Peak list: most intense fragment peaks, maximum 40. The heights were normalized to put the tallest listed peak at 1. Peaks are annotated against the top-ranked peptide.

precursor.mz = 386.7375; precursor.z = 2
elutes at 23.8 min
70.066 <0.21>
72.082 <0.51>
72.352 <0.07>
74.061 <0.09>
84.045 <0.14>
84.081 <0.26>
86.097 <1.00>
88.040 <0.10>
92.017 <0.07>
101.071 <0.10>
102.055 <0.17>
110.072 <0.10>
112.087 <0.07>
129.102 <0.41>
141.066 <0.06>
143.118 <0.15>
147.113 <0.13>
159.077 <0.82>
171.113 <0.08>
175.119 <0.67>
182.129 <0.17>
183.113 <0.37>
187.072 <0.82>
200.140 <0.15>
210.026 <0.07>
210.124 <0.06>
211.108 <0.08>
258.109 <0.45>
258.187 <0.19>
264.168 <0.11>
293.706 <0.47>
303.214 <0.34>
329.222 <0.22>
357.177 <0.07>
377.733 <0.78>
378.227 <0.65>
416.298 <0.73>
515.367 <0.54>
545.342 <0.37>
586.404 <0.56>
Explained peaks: 175.12 is y1, 303.21 is y2, 416.30 is y3, 515.37 is y4, 258.19 is y4++, 586.40 is y5, 293.71 is y5++, 329.22 is y6++, 187.07 is b2, 258.11 is b3, 357.18 is b4, 88.04 is a1, 159.08 is a2, 377.73 is precursor-H2O++, 378.23 is precursor-NH3++, 143.12 is internal AV-CO, 171.11 is internal AV, 72.08 is imm(V), 84.08 is imm(K-NH3), 86.10 is imm(L/I), 112.09 is imm(R-NH3)
Peptide: DAAVLKR [99%]
Modifications: none
Elemental formula: C33H61N11O10
Calculated mass: 771.4603 Da
Cleavages seen: 6 of 6
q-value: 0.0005
Order taken from the database: none

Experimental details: Derived from Arabidopsis thaliana. The peptides result from digestion with trypsin. Which instrument? Q Exactive Plus.